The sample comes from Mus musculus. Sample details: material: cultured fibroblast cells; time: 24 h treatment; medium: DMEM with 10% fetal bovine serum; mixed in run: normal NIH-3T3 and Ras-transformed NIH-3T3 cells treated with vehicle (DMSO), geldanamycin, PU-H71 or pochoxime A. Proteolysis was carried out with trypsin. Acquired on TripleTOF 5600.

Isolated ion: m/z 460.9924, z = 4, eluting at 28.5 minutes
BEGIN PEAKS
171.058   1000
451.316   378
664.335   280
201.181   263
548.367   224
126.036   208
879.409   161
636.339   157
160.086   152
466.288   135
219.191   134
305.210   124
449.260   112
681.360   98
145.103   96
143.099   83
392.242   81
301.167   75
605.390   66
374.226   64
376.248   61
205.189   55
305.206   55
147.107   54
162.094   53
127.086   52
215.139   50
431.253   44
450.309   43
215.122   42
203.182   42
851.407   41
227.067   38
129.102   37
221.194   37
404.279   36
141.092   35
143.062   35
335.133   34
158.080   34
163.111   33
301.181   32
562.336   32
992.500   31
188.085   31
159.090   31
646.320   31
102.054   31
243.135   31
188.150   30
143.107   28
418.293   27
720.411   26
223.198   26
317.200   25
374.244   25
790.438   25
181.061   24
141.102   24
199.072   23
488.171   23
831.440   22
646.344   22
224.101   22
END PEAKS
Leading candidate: [iTRAQ8plex]-SLSEVGDEDGPK[iTRAQ8plex]
Confidence: 0.90
Alternative assignments: n/a
Formula: C64[13C]14H129N19[15N]2O29; Monoisotopic mass: 1839.9675 Da; Intensity explained: 18%; Backbone bonds with an ion: 5 of 11; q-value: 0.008; Taxon: Mus musculus
Interpreted peaks: y1 451.316 | y2 548.367 | y3 605.390 | y4 720.411 | b1 392.242 | y5-H2O 831.440 | immonium E 102.054 | whole tag 305.210